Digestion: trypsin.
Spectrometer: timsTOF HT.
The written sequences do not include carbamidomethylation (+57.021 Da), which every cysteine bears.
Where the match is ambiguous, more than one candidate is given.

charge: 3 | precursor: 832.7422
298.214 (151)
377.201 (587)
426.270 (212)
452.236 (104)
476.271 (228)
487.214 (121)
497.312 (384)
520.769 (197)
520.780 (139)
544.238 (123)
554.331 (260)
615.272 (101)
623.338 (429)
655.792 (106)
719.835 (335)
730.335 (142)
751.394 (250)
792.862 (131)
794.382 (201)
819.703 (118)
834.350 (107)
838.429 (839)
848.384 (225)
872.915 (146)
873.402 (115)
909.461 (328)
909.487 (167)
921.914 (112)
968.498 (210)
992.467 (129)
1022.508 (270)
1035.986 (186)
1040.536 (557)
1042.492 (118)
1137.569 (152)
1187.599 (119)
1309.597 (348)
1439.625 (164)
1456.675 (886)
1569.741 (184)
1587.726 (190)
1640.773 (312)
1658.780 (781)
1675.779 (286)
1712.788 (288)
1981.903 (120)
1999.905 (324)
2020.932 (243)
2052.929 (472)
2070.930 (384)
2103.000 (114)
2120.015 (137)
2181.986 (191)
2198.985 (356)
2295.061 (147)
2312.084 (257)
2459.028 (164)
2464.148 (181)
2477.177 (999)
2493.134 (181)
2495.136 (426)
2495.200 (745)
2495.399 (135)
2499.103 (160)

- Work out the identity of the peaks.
  298.214 is b3 | 377.201 is y3 | 426.270 is b4 | 476.271 is y4 | 497.312 is b5 | 554.331 is b6 | 623.338 is y5 | 719.835 is y13-H2O++ | 751.394 is y6 | 792.862 is y15++ | 838.429 is y7 | 848.384 is y16-NH3++ | 909.461 is y8 | 1022.508 is b11-H2O | 1035.986 is y20++ | 1040.536 is b11 | 1137.569 is y10 | 1187.599 is b12 | 1309.597 is y12 | 1439.625 is y13-NH3 | 1456.675 is y13 | 1569.741 is b16-H2O | 1587.726 is b16 | 1640.773 is b17-H2O | 1658.780 is b17 | 1712.788 is y16 | 1981.903 is y19-H2O | 1999.905 is y19 | 2020.932 is b20 | 2052.929 is y20-H2O | 2070.930 is y20 | 2103.000 is b21-NH3 | 2120.015 is b21 | 2181.986 is y21-NH3 | 2198.985 is y21 | 2295.061 is y22-NH3 | 2312.084 is y22

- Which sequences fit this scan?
  AILQAGTEQGAFGDNNASQFVTEK (prob. 0.99)

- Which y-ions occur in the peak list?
  y3, y4, y5, y6, y7, y8, y10, y12, y13, y15, y16, y19, y20, y21 and y22.

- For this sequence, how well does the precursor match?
  The computed m/z is 832.7382; the error is therefore +4.8 ppm.

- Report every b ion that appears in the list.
  b3, b4, b5, b6, b11, b12, b16, b17, b20 and b21.